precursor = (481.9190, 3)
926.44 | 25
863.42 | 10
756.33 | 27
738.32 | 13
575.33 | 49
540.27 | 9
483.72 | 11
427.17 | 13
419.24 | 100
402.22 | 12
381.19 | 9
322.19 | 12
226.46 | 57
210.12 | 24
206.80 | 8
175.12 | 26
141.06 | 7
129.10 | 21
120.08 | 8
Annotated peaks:
* 175.12 = y(1)
* 322.19 = y(2)
* 419.24 = y(3)
* 210.12 = y(3)^2
* 575.33 = y(5)
* 427.17 = b(4)
* 540.27 = b(5)
* 756.33 = b(7)
* 926.44 = b(9)
* 402.22 = y(3)-NH3
* 738.32 = b(7)-H2O
* 120.08 = imm(F)
Shortlist: {"AM[+15.9949]AHLESLGVPFR": "very high, 98%"}
Modifications: oxidation on M2
Calculated mass: 1442.7340 Da
Error: +0.8 ppm
Explained intensity: 72%
Bonds covered: 8 of 12
Measured neutral mass: 1442.735 Da
Residues the ladder does not order: A1-H4, E6-S7

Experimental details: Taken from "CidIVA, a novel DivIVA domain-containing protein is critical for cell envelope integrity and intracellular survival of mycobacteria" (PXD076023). The study examines the function of DivIVA-domain proteins of Mycobacterium smegmatis, here the interaction partners of Msm5083 in lipid biogenesis. Anti-FLAG immunoprecipitates from a strain expressing 3XFLAG-tagged Msm5083 and from a control strain carrying the empty 3XFLAG vector, both grown 12 h, were compared in four biological replicates each. FLAG immunoprecipitation from cell lysates; reduction with TCEP, alkylation with iodoacetamide, trypsin digestion 16 h at 37 °C, C18 cleanup; LC-MS/MS on Orbitrap, Proteome Discoverer results. Experimental condition: organism: Mycobacterium smegmatis; material: cell lysate immunoprecipitate; treatment: anti-FLAG pull-down; time: 12 h growth. Digest: trypsin. Which instrument and fragmentation? orbitrap and HCD.